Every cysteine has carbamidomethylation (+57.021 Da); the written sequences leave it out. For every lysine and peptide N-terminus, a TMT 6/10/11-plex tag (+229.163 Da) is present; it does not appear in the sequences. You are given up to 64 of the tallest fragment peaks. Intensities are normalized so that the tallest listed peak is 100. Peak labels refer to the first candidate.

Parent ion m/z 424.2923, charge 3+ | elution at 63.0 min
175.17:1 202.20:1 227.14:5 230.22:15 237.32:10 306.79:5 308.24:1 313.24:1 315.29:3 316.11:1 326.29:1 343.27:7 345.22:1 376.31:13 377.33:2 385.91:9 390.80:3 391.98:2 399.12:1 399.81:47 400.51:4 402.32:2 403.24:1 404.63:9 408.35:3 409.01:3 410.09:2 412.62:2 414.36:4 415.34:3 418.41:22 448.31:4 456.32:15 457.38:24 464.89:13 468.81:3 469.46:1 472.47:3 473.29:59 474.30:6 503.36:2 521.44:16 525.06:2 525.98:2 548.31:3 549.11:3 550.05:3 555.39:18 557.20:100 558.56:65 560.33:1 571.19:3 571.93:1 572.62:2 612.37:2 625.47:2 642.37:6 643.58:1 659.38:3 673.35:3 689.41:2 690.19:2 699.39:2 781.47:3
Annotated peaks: 237.32 y2^2+, 343.27 b1, 376.31 y1, 377.33 y1 M+1, 399.81 b5^2+, 408.35 y5^2+, 418.41 precursor-H2O^3+, 448.31 b6^2+, 456.32 b2 or y2-NH3, 464.89 y6^2+, 473.29 y2, 474.30 y2 M+1, 555.39 b3, 642.37 b4, 699.39 y4-NH3, 781.47 b5-NH3
Interpretation: LIVSRPK (almost certain, 99%)
Chemical formula: C53[13C]8H109N13[15N]2O13
Precursor error: +1.0 ppm
Share of listed intensity explained: 41%
Cleavages seen: 6 of 6
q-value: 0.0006
Protein: AP complex subunit sigma (PAPYR_7823, A0ABQ8UED3)
Residues: 38-44
Organism: Paratrimastix pyriformis
Observed mass: 1269.855 Da
Order taken from the database: none

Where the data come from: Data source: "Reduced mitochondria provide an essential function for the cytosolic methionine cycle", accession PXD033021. Species sampled: Paratrimastix pyriformis. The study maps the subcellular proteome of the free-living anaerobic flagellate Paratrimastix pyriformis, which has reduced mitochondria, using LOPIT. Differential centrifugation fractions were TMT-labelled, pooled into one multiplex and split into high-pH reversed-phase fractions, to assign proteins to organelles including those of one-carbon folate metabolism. Experimental condition: material: cells; tmt channels: differential centrifugation subcellular fractions (LOPIT). Peptides were generated by digestion with trypsin. MS/MS on Orbitrap Fusion, fragmentation by CID. Low-resolution MS/MS; allow 0.5 m/z on fragment masses.